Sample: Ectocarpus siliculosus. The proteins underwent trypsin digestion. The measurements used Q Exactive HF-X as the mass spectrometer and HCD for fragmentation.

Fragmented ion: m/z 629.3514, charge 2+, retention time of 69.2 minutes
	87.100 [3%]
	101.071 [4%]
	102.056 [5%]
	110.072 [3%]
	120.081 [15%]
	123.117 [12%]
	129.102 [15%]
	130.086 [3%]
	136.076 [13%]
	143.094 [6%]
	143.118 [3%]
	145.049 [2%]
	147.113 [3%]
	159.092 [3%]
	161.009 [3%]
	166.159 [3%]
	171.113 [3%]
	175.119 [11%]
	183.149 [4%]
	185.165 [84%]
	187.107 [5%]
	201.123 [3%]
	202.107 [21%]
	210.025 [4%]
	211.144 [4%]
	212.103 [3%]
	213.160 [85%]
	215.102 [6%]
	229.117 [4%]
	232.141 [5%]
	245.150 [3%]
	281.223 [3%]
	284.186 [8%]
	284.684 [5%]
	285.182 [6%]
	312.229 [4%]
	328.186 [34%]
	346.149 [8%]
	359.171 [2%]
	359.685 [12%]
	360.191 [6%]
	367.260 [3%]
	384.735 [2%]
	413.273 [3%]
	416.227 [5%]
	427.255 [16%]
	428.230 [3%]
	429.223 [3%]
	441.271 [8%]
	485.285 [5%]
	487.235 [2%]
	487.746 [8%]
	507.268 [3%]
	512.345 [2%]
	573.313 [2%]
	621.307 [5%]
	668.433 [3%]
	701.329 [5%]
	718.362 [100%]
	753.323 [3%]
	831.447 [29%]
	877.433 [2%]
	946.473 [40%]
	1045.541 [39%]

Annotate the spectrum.
718.362 y6
213.160 b2
185.165 a2
946.473 y8
1045.541 y9
328.186 internal-LVD
831.447 y7
427.255 b4
120.081 immonium F
359.685 y6++
175.119 y1
441.271 internal-LVDL
215.102 internal-VD
416.227 y7++
232.141 y2
187.107 internal-VD-CO
621.307 y5
183.149 internal-LP-CO
229.117 internal-DL
211.144 internal-LP
101.071 immonium Q
312.229 b3
201.123 internal-DL-CO
507.268 y4
212.103 internal-PN
359.171 internal-PNF

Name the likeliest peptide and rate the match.
1) VLVDLPNFQGR 0.99

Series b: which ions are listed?
b2, b3 and b4.

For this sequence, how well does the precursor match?
m/z (calc) = 629.3511; error = +0.4 ppm.

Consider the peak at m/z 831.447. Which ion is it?
The peak at m/z 831.447 is the ion y7, which here means the last 7 residues (LPNFQGR), charge 1+.